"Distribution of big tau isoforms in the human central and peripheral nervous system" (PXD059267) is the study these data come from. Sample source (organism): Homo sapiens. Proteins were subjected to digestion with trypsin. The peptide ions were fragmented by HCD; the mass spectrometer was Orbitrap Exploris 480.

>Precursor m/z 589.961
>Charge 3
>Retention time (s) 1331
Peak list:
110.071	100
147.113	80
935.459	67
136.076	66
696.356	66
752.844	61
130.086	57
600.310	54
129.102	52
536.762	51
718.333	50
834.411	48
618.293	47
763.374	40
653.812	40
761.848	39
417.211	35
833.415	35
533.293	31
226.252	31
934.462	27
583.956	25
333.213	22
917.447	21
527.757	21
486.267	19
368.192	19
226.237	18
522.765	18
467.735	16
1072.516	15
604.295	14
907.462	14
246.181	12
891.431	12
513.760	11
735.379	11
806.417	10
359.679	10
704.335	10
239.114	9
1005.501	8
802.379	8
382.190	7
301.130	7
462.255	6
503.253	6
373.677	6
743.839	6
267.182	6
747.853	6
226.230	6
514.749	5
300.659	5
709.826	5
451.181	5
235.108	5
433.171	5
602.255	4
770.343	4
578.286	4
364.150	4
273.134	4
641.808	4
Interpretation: [+43.0058]-LKSNNYATHYAESVK (prob. 85%)
Modified residues: carbamylation on the N-terminus | Elemental formula: C77H118N22O26 | Matched intensity: 88% | Bond coverage: 11 of 14 | Residues the ladder does not order: L1-N4
Assigned peaks:
H immonium 110.071
a1 129.102
y1-NH3 130.086
Y immonium 136.076
y1 147.113
int. YA 235.108
int. TH 239.114
y2 246.181
b2-H2O 267.182
int. HY-CO 273.134
b5²⁺ 300.659
int. HY 301.130
y3 333.213
int. YAE 364.150
b6-NH3²⁺ 373.677
b6²⁺ 382.190
y7²⁺ 417.211
int. YAES 451.181
y4 462.255
y8²⁺ 467.735
b4 486.267
y9²⁺ 503.253
b9-H2O²⁺ 527.757
y5 533.293
b9²⁺ 536.762
precursor-H2O³⁺ 583.956
b5 600.310
b10²⁺ 618.293
y11²⁺ 641.808
b11²⁺ 653.812
y6 696.356
b12-NH3²⁺ 709.826
b12²⁺ 718.333
a6 735.379
b13-H2O²⁺ 752.844
b13²⁺ 761.848
b6 763.374
b14-H2O²⁺ 802.379
a7 806.417
y7 833.415
b7 834.411
a8 907.462
b8-H2O 917.447
y8 934.462
b8 935.459
y9 1005.501
b9 1072.516